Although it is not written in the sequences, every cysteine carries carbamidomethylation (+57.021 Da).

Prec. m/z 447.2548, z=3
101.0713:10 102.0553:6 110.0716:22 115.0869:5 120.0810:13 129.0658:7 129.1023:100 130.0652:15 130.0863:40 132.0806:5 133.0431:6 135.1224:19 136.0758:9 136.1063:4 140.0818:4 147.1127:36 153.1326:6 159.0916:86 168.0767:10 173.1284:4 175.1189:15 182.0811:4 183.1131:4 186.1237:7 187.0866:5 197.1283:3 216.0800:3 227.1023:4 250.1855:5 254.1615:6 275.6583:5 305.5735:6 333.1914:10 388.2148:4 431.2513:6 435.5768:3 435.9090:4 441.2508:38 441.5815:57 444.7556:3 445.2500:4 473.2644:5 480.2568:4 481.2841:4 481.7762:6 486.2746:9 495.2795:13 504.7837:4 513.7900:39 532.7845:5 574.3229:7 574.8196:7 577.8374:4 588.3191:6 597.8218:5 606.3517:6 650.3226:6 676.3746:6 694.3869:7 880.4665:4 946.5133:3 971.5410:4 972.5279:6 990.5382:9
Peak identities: {"101.0713": "a1", "102.0553": "immonium E", "129.1023": "y1-18", "130.0863": "y1-17", "147.1127": "y1", "159.0916": "immonium W", "168.0767": "b2-18", "186.1237": "internal GK", "227.1023": "internal PE", "254.1615": "internal PR", "275.6583": "b5-17^2", "333.1914": "y2", "388.2148": "b7-18^2", "441.2508": "precursor-18^3", "441.5815": "precursor-17^3", "444.7556": "b8-18^2", "445.2500": "b8-17^2", "480.2568": "internal PRPE", "495.2795": "b9-18^2", "504.7837": "y8-18^2", "513.7900": "y8^2", "577.8374": "y9^2", "588.3191": "b10-18^2", "606.3517": "y10^2", "694.3869": "internal PRPELT", "990.5382": "b9-17"}
Interpretation: QGKPRPELTWK [0.99]
Mods: none | Mass error: +1.3 ppm | Backbone bonds with an ion: 5 of 10 | From protein: Myosin-binding protein C, slow-type (Mybpc1, A0A571BEN1) | Taxon: Mus musculus | Termini: one end was not made by the enzyme | Order taken from the database: P4-T9

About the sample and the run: The biological source of the sample is Mus musculus. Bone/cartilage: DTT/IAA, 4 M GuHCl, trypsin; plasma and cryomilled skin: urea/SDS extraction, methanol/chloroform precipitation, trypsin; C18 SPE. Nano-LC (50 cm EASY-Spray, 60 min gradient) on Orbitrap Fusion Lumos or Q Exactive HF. Sample conditions: treatment: pulsed SILAC heavy lysine diet. Peptides were produced with trypsin as the protease. Precursors were fragmented using HCD.